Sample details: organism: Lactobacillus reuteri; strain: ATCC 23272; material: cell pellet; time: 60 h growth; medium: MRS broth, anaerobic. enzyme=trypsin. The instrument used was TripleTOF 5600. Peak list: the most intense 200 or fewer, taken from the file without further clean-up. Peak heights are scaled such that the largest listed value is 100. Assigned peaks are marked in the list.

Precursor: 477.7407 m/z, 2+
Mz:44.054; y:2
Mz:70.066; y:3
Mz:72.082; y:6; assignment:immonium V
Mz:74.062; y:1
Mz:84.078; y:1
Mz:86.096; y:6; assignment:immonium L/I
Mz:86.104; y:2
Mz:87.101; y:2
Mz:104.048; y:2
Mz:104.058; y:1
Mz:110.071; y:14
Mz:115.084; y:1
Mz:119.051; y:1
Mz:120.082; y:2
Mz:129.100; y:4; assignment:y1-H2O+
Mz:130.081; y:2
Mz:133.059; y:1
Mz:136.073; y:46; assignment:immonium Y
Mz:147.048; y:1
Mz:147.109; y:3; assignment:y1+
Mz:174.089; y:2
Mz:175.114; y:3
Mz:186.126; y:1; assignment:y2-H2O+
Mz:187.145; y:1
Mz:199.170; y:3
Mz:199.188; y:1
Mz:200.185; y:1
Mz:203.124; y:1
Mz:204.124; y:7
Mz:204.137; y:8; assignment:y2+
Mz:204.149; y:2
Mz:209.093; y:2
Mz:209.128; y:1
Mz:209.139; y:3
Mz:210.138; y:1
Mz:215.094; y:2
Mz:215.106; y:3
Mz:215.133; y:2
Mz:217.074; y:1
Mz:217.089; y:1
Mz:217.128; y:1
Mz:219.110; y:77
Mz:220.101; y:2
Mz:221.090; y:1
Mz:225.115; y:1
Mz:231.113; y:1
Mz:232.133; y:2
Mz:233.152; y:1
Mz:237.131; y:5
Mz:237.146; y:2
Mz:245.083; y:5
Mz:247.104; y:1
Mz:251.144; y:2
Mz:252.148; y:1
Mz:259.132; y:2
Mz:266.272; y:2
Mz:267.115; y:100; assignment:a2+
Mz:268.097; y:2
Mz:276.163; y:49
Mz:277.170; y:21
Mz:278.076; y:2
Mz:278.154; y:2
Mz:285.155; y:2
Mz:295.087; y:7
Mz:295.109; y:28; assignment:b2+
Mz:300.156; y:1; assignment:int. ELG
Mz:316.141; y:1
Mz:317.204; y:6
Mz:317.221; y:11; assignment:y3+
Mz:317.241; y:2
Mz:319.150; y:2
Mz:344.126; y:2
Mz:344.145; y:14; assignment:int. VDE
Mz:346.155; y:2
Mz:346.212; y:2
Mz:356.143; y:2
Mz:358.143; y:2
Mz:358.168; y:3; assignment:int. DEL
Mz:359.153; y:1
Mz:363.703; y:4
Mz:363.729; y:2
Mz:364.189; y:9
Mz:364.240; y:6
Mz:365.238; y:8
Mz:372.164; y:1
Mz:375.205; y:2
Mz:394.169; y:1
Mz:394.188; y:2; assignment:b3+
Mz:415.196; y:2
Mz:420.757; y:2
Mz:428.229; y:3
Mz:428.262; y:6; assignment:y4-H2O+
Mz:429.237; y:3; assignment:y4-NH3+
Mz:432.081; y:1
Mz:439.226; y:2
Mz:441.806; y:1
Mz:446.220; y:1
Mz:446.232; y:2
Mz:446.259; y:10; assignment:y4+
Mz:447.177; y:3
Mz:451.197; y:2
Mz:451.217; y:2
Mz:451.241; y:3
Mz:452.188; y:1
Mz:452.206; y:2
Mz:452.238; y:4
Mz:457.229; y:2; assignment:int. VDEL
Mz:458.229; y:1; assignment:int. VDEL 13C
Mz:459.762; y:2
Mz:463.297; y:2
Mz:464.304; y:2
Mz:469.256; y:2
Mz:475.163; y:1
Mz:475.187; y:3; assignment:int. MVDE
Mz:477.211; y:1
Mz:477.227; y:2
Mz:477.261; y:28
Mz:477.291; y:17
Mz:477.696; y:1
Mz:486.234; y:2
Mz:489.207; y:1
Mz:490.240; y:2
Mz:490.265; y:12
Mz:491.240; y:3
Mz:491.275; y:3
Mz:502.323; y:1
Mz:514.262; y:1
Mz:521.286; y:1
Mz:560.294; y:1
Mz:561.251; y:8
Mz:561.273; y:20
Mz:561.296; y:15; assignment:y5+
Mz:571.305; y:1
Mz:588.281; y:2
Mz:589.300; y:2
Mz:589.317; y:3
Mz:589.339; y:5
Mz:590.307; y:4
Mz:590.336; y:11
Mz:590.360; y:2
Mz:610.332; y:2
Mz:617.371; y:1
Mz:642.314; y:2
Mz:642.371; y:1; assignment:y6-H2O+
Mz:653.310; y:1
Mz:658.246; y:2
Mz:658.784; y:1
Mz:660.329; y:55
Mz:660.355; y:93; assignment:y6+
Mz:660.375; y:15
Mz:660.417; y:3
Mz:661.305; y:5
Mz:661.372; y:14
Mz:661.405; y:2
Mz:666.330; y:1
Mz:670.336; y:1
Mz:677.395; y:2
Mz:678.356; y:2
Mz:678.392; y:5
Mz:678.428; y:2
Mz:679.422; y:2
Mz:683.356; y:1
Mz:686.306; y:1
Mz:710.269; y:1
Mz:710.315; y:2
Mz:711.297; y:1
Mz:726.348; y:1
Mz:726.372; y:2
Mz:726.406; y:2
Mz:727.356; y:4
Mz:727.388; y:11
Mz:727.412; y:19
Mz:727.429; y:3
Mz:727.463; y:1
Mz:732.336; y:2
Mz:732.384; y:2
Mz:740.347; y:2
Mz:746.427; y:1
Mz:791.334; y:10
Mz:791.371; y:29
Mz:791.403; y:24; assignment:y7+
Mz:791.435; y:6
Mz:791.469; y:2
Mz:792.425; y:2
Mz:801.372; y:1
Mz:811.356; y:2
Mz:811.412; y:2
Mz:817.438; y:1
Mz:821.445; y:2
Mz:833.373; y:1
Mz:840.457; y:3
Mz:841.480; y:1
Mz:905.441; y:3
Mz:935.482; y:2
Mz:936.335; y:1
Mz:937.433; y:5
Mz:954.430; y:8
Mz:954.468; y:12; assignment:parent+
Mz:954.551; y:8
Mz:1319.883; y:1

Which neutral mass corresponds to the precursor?
Mass (neutral) 953.467 Da, computed as (m/z − 1.00728) × 2.

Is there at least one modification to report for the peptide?
No, there is none to report.

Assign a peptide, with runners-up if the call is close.
YMVDELGK
Match probability: 99%
Probably mixed in: LLHVVDTR (2+), giving 364.24: b3+, 490.27: y4+, 589.34: y5+, 677.40: b6+, 726.41: y6+